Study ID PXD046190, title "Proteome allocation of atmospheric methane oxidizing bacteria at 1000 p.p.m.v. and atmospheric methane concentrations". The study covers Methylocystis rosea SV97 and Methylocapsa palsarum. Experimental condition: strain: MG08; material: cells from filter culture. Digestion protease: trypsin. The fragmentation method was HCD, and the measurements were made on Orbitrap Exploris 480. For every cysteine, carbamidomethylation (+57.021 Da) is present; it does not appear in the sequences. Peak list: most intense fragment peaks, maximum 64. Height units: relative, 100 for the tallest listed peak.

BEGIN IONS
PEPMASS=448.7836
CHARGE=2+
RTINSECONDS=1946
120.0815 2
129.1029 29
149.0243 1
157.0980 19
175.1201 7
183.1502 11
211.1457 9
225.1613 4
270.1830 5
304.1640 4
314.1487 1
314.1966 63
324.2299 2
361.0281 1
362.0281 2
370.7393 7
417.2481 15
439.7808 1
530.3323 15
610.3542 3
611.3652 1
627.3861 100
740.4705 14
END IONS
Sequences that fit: {"GVLPLIER": "99%"}
Modifications: none
Chemical formula: C41H73N11O11
Calculated monoisotopic mass: 895.5491 Da
Error: +3.9 ppm
Intensity explained: 96%
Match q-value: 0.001
Observed mass: 895.553 Da
Stretches of unproven order: G1-V2
Ion assignments: y1 = 175.1201 | y2 = 304.1640 | y3 = 417.2481 | y4 = 530.3323 | y5 = 627.3861 | y5(2+) = 314.1966 | y6 = 740.4705 | y6(2+) = 370.7393 | b2 = 157.0980 | b3 = 270.1830 | y5-NH3 = 610.3542 | a2 = 129.1029 | precursor-H2O(2+) = 439.7808 | int. LP-CO = 183.1502 | int. LP = 211.1457 | int. LPL = 324.2299